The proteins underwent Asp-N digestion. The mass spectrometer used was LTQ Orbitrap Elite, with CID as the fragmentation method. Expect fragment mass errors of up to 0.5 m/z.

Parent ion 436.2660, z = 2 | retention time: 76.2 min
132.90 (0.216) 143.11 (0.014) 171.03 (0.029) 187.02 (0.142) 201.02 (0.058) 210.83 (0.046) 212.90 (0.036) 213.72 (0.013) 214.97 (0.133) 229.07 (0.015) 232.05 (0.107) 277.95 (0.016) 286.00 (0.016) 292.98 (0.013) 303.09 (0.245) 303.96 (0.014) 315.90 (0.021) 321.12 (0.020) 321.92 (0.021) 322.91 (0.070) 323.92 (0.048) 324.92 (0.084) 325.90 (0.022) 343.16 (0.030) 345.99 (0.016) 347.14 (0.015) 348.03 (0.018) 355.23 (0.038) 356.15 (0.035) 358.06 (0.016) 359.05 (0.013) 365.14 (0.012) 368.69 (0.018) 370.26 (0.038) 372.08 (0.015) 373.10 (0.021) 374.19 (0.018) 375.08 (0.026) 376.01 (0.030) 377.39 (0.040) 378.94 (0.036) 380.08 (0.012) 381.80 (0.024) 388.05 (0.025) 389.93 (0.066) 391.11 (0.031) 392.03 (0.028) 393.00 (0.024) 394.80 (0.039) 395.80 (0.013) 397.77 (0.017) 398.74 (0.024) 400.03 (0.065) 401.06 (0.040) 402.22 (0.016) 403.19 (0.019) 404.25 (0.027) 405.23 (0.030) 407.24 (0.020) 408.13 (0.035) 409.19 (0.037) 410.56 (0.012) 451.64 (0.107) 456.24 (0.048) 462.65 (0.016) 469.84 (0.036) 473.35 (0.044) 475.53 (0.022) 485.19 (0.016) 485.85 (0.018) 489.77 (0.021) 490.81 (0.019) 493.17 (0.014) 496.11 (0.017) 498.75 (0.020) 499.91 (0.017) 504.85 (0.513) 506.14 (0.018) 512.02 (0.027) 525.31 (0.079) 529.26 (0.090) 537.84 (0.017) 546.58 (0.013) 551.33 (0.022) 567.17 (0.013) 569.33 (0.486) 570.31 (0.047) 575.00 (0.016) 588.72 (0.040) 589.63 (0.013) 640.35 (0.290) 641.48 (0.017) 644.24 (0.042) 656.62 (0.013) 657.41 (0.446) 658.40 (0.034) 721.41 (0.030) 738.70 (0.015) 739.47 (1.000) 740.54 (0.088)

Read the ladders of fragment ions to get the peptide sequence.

Precursor m/z 436.2660, charge 2+, neutral mass 870.517 Da.

We read the y series from the C-terminus, starting from water plus a proton (19.018):
y1 132.90: +113.88 = N
y2 232.05: +99.15 = V
y3 303.09: +71.04 = A
y5 529.26: +226.17 = a gap that fits E + P, or L/I + L/I (order open)
y6 657.41: +128.15 = K/Q
From the end of the y ladder to the whole peptide (MH+): 214.11 = a gap that fits D + V, or L/I + T (order open)

b series, read from the N-terminus, beginning at a proton (1.007):
b2 214.97: +213.96 = a gap that fits D + V, or L/I + T (order open)
b3 343.16: +128.19 = K/Q
b4 456.24: +113.08 = L/I
b5 569.33: +113.09 = L/I
b6 640.35: +71.02 = A
b7 739.47: +99.12 = V
Spacing between the final b ion and MH+ minus water: 114.04 = N

What the steps support is [gap 213.96](K/Q)LLAVN; they leave the rest open. Any L could be I.

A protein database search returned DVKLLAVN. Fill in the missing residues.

213.96 = DV (calculated 214.095)
Total: 870.517 Da calculated, 870.517 Da from the precursor.

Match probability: 99%
Peaks accounted for: 132.90 -> y1, 187.02 -> a2, 214.97 -> b2, 232.05 -> y2, 303.09 -> y3, 343.16 -> b3, 456.24 -> b4, 529.26 -> y5, 551.33 -> b5-H2O, 569.33 -> b5, 570.31 -> b5 isotope, 640.35 -> b6, 641.48 -> b6 isotope, 657.41 -> y6, 658.40 -> y6 isotope, 721.41 -> b7-H2O, 739.47 -> b7, 740.54 -> b7 isotope